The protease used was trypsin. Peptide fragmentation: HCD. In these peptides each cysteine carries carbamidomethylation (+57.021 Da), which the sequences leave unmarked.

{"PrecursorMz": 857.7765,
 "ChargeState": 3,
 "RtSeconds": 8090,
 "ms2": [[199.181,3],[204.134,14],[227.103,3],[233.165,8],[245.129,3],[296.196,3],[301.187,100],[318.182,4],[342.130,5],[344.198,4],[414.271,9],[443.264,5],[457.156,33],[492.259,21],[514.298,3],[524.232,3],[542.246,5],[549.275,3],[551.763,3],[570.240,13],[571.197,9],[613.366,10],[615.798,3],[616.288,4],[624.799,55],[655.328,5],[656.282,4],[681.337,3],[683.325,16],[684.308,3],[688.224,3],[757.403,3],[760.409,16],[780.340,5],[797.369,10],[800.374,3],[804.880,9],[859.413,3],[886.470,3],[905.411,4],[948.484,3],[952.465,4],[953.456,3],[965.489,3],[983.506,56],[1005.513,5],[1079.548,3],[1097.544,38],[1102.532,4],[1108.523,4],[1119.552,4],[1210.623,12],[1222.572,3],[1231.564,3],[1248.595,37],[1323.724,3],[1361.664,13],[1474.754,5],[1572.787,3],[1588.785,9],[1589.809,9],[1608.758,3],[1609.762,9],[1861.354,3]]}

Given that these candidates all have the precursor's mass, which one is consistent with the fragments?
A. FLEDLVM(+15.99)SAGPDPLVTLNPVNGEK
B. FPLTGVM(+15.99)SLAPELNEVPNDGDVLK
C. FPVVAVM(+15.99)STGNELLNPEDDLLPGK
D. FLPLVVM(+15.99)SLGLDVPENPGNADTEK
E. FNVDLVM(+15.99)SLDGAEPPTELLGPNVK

Answer: C

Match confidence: 95%
Interpreted peaks: 204.134 y2; 301.187 y3; 414.271 y4; 757.403 y7; 983.506 y9; 492.259 y9^2+; 1097.544 y10; 549.275 y10^2+; 1210.623 y11; 1323.724 y12; 245.129 b2; 344.198 b3; 443.264 b4; 514.298 b5; 613.366 b6; 760.409 b7; 948.484 b9; 1005.513 b10; 1119.552 b11; 1248.595 b12; 1361.664 b13; 1474.754 b14; 1588.785 b15; 965.489 y9-H2O; 1079.548 y10-H2O; 1102.532 b11-NH3; 1231.564 b12-NH3; 227.103 PE internal; 296.196 PVV internal; 342.130 PED internal; 457.156 PEDD internal; 570.240 PEDDL internal; 683.325 PEDDLL internal